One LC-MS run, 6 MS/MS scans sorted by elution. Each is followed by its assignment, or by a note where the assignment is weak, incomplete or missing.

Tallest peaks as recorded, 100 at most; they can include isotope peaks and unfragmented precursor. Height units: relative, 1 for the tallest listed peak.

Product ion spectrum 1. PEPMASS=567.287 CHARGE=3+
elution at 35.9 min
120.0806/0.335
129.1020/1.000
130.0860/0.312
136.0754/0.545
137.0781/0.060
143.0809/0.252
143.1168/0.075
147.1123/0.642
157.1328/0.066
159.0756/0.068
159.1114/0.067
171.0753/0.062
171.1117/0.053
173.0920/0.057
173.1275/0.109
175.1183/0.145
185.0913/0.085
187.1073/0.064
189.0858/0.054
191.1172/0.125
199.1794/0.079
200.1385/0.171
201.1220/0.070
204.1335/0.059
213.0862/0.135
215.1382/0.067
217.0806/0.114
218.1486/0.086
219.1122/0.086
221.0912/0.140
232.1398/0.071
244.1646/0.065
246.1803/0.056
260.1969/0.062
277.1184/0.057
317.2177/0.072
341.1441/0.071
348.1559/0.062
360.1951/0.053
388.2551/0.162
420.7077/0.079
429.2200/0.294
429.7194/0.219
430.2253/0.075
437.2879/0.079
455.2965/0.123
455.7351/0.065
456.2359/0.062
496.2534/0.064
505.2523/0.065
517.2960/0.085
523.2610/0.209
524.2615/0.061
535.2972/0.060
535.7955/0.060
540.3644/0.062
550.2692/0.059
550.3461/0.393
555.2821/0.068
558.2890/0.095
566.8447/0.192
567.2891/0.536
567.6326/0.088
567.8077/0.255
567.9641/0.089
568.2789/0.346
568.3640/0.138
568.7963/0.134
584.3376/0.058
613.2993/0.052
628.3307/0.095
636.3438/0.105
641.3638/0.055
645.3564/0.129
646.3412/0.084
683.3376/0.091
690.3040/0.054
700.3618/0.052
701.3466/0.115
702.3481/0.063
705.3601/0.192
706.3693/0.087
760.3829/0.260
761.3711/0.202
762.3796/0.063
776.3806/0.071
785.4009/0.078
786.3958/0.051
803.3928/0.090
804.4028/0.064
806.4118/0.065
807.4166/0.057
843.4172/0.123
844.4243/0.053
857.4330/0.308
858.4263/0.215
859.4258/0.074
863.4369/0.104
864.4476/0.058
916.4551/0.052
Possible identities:
1. AAAKIEGSN(deam)PDQEAGIK | 98%
Mods: deamidation on N9; Calculated monoisotopic mass: 1698.8424 Da; Cleavages seen: 12 of 16
Peaks accounted for: 129.1020 y1-18 | 130.0860 y1-17 | 143.0809 b2 | 147.1123 y1 | 159.1114 y3(2+) | 260.1969 y2 | 317.2177 y3 | 341.1441 int(PDQ) | 388.2551 y4 | 420.7077 y8-17(2+) | 429.2200 y8(2+) | 429.7194 y8(2+) iso1 | 430.2253 y8(2+) iso2 | 437.2879 b5-18 | 455.2965 b5 | 517.2960 y5 | 567.2891 p(3+) | 584.3376 b6 | 628.3307 y6-17 | 641.3638 b7 | 645.3564 y6 | 760.3829 y7 | 843.4172 b9 | 844.4243 b9 iso1 | 857.4330 y8

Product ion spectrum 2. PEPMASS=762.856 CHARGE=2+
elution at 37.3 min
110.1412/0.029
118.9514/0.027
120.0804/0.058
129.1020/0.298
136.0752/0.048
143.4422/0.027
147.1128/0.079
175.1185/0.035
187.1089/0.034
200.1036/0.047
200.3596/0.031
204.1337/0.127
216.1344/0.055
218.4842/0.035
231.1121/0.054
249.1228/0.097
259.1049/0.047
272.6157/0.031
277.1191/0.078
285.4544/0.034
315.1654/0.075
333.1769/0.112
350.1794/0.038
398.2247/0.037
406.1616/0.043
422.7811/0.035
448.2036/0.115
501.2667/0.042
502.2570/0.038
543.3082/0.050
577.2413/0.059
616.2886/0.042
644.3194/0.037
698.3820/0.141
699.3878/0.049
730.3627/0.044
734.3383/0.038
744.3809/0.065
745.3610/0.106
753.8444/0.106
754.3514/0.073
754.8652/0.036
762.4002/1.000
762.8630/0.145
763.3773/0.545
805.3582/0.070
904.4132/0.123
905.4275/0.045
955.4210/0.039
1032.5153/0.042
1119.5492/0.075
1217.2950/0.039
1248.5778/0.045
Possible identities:
1. EFESKVEVEN(deam)EGK | 99%
Mods: deamidation on N10; Calculated monoisotopic mass: 1523.6991 Da; Cleavages seen: 10 of 12
Peaks accounted for: 120.0804 imm(F) | 129.1020 y1-18 | 147.1128 y1 | 187.1089 y2-17 | 204.1337 y2 | 216.1344 int(SK) | 249.1228 a2 | 259.1049 b2-18 | 277.1191 b2 | 315.1654 y3-18 | 333.1769 y3 | 406.1616 b3 | 448.2036 y4 | 577.2413 y5 | 616.2886 y11-17(2+) | 753.8444 p-18(2+) | 754.3514 p-18(2+) iso1 | 805.3582 y7 | 904.4132 y8 | 1032.5153 y9 | 1119.5492 y10 | 1248.5778 y11

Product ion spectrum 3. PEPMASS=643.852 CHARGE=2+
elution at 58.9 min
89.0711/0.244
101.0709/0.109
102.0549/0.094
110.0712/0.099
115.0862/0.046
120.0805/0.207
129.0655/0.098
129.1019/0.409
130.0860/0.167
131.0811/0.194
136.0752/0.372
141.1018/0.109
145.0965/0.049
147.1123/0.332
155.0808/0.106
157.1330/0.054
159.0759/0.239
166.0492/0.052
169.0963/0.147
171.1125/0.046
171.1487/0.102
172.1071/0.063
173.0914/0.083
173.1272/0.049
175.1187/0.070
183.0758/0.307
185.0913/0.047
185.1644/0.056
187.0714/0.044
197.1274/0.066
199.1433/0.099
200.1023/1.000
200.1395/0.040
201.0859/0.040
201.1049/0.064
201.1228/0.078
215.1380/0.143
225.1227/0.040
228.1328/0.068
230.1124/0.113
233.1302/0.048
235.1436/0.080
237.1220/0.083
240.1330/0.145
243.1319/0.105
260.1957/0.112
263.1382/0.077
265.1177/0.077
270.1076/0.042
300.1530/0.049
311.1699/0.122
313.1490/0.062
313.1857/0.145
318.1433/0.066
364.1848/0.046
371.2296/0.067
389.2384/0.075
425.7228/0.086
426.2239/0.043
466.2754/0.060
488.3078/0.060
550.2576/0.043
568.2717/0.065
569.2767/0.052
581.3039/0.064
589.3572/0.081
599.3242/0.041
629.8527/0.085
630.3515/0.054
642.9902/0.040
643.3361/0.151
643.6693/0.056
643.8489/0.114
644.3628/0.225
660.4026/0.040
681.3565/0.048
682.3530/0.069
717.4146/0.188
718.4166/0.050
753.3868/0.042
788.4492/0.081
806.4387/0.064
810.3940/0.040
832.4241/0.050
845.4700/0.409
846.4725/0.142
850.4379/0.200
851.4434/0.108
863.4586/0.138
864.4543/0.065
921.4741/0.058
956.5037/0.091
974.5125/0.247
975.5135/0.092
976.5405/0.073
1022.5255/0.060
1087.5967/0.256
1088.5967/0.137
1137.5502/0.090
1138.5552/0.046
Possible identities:
1. AQLEGAGATVE(me)VK | 65%
Peaks accounted for: 101.0709 imm(Q) | 102.0549 imm(E) | 129.1019 y1-18 | 130.0860 y1-17 | 147.1123 y1 | 172.1071 a2 | 183.0758 b2-17 | 200.1023 b2 | 201.1049 b2 iso1 | 230.1124 int(GAT) | 300.1530 int(LEG) | 313.1857 b3 | 371.2296 y3-18 | 389.2384 y3 | 488.3078 y4 | 589.3572 y5 | 599.3242 y12-18(2+) | 643.8489 p(2+) | 717.4146 y7 | 718.4166 y7 iso1 | 788.4492 y8 | 845.4700 y9 | 846.4725 y9 iso1 | 956.5037 y10-18 | 974.5125 y10 | 975.5135 y10 iso1 | 1087.5967 y11 | 1088.5967 y11 iso1

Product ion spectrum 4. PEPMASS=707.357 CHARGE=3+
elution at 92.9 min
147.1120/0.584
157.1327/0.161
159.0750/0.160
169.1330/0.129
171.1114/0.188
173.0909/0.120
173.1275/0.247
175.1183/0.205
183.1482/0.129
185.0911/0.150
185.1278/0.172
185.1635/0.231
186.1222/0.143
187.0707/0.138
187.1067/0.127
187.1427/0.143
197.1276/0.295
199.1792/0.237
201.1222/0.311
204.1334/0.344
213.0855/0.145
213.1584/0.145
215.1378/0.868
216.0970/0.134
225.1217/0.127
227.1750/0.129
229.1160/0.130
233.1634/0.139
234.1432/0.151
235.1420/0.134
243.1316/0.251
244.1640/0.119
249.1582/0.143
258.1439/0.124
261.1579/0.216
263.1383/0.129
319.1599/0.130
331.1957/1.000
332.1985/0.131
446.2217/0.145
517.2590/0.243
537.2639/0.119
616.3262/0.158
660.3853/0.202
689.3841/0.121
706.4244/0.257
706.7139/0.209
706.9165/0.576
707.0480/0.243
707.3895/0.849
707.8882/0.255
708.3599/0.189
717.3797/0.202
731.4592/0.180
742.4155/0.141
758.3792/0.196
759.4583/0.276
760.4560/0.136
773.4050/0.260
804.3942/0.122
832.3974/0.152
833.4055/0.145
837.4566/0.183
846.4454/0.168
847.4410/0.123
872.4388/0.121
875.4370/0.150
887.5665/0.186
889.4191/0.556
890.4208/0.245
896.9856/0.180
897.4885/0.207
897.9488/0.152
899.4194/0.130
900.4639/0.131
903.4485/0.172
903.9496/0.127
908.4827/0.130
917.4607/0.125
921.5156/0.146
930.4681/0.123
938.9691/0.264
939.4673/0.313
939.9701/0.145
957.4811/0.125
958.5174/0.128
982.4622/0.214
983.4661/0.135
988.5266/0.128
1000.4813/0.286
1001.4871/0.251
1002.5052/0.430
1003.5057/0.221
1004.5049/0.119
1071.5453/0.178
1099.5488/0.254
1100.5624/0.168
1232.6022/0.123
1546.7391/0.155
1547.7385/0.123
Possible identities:
1. ELAN(deam)GRFQTVLGDTVADPSK with an M+1 precursor | 90%
Mods: deamidation on N4; Calculated monoisotopic mass: 2118.0593 Da; Cleavages seen: 12 of 19
Peaks accounted for: 147.1120 y1 | 215.1378 a2 | 225.1217 b2-18 | 234.1432 y2 | 243.1316 b2 | 331.1957 y3 | 332.1985 y3 iso1 | 446.2217 y4 | 517.2590 y5 | 616.3262 y6 | 717.3797 y7 | 832.3974 y8 | 833.4055 y8 iso1 | 889.4191 y9 | 890.4208 y9 iso1 | 903.4485 y17(2+) | 903.9496 y17(2+) iso1 | 938.9691 y18(2+) | 939.4673 y18(2+) iso1 | 939.9701 y18(2+) iso2 | 1000.4813 b9-18 | 1001.4871 b9-18 iso1 | 1002.5052 y10 | 1003.5057 y10 iso1 | 1004.5049 y10 iso2 | 1099.5488 b10-18

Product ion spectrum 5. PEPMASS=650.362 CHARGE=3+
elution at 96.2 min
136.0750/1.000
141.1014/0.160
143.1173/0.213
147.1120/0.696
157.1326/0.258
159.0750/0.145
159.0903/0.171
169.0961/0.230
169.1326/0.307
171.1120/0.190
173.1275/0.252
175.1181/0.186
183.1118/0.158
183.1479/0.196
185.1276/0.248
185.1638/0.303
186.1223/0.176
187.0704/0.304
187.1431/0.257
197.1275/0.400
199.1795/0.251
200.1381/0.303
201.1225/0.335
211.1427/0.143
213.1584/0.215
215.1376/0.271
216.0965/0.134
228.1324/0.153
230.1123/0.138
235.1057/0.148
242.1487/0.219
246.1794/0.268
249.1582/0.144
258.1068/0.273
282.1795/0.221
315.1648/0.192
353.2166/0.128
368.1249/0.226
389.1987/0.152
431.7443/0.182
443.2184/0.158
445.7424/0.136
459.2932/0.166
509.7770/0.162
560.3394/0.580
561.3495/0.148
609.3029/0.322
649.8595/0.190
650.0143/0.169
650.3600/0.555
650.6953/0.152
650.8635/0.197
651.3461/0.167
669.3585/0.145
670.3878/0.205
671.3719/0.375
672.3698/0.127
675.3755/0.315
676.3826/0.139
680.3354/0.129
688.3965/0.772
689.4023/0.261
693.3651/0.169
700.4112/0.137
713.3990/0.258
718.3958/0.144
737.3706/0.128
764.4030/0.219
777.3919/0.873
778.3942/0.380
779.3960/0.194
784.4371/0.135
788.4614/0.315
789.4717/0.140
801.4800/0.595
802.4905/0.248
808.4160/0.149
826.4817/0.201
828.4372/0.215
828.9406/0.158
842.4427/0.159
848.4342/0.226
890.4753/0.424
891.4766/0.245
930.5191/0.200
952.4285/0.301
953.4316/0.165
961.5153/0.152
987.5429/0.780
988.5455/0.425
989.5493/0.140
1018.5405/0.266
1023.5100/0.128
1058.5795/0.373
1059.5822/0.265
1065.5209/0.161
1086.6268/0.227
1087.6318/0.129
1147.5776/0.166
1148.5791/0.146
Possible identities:
1. M(ox)GYKLPALAGEIQTNVVK with an M+1 precursor | 99%
Mods: oxidation on M1; Calculated monoisotopic mass: 1947.0499 Da; Cleavages seen: 13 of 17
Peaks accounted for: 136.0750 imm(Y) | 147.1120 y1 | 173.1275 y3(2+) | 242.1487 int(LAG) | 246.1794 y2 | 258.1068 int(AGE) | 282.1795 int(LPA) | 315.1648 int(TNV) | 353.2166 int(PALA) | 368.1249 b3 | 389.1987 b7(2+) | 445.7424 b8(2+) | 459.2932 y4 | 509.7770 b10(2+) | 560.3394 y5 | 609.3029 b5 | 670.3878 y13(2+) | 671.3719 y6-17 | 672.3698 y6-17 iso1 | 688.3965 y6 | 689.4023 y6 iso1 | 713.3990 b7-64 | 777.3919 b7 | 778.3942 b7 iso1 | 779.3960 b7 iso2 | 801.4800 y7 | 802.4905 y7 iso1 | 826.4817 b8-64 | 890.4753 b8 | 891.4766 b8 iso1 | 930.5191 y8 | 961.5153 b9 | 987.5429 y9 | 988.5455 y9 iso1 | 989.5493 y9 iso2 | 1018.5405 b10 | 1058.5795 y10 | 1059.5822 y10 iso1 | 1147.5776 b11 | 1148.5791 b11 iso1

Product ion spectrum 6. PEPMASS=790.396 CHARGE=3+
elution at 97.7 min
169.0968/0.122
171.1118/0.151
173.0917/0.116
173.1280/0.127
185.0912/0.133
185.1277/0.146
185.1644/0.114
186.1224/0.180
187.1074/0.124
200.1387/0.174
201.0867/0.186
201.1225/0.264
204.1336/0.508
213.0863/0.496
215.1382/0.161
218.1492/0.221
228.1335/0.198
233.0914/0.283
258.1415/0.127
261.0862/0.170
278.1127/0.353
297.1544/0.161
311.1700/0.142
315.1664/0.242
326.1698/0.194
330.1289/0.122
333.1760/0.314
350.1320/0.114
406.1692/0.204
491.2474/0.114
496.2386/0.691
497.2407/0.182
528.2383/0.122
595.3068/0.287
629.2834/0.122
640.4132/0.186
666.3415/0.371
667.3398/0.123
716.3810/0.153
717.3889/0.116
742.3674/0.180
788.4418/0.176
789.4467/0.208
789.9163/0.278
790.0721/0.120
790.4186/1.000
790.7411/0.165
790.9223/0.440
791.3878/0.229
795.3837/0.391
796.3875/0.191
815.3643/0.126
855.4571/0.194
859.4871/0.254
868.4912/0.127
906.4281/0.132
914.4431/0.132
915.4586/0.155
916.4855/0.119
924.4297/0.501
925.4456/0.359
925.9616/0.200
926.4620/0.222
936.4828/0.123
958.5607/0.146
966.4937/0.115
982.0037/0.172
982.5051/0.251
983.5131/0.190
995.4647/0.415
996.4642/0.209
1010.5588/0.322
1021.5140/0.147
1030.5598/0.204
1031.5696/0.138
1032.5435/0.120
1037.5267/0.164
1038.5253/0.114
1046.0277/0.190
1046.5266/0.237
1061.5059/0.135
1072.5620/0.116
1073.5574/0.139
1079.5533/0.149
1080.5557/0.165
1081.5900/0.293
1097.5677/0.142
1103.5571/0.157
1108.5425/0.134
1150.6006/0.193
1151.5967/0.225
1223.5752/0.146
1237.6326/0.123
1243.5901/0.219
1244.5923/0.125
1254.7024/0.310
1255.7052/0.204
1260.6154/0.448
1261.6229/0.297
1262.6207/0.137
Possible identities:
1. YNQLLRIEDDLAEEAVYEGK with an M+1 precursor | 99%
Mods: none; Calculated monoisotopic mass: 2367.1594 Da; Cleavages seen: 14 of 19
Peaks accounted for: 186.1224 y2-18 | 187.1074 y2-17 | 204.1336 y2 | 261.0862 b2-17 | 278.1127 b2 | 315.1664 y3-18 | 330.1289 int(AEE) | 333.1760 y3 | 350.1320 int(YEG) | 406.1692 b3 | 496.2386 y4 | 497.2407 y4 iso1 | 595.3068 y5 | 666.3415 y6 | 667.3398 y6 iso1 | 788.4418 b6 | 789.4467 b6 iso1 | 795.3837 y7 | 796.3875 y7 iso1 | 906.4281 y8-18 | 924.4297 y8 | 982.0037 y17(2+) | 982.5051 y17(2+) iso1 | 995.4647 y9 | 996.4642 y9 iso1 | 1030.5598 b8 | 1031.5696 b8 iso1 | 1037.5267 y18-17(2+) | 1046.0277 y18(2+) | 1046.5266 y18(2+) iso1 | 1108.5425 y10 | 1223.5752 y11 | 1243.5901 b10-17 | 1244.5923 b10-17 iso1 | 1260.6154 b10 | 1261.6229 b10 iso1 | 1262.6207 b10 iso2

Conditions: The proteins underwent trypsin digestion. The instrument was Q Exactive Plus, and the fragmentation method was HCD.